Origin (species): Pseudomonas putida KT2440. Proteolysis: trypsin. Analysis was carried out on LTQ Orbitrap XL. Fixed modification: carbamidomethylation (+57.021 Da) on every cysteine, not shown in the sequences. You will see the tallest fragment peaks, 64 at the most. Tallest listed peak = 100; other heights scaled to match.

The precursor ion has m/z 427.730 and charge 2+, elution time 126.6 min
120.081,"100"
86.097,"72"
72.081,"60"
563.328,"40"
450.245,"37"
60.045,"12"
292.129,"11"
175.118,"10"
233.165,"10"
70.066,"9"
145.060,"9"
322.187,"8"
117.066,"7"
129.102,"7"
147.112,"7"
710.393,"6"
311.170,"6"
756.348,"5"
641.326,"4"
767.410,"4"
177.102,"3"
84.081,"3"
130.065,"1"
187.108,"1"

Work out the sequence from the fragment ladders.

The neutral mass is 853.445 Da for the 2+ precursor at m/z 427.730.

From a start of water plus a proton (19.018), the y ions read from the C-terminal end:
y1 175.118: +156.100 = R
y2 322.187: +147.069 = F
y3 450.245: +128.058 = Q
y4 563.328: +113.083 = L/I
y5 710.393: +147.065 = F
y6 767.410: +57.017 = G
Intact peptide (MH+) less the final y ion: 87.04 = S

Stepping through the b ions from the N-terminus, beginning from a proton (1.007):
b2 145.060: +144.053 = a gap that may be G + S (this step gives no order)
b3 292.129: +147.069 = F

SGFIQFR is the matched peptide, and its calculated mass is 853.445 Da. The masses do not tell L from I, so that choice is not read from the ladders.

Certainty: secure
Peak labels:
60.05  a1+
86.10  immonium L/I
117.07  a2+
120.08  immonium F
145.06  b2+
175.12  y1+
292.13  b3+
322.19  y2+
450.25  y3+
563.33  y4+
710.39  y5+
767.41  y6+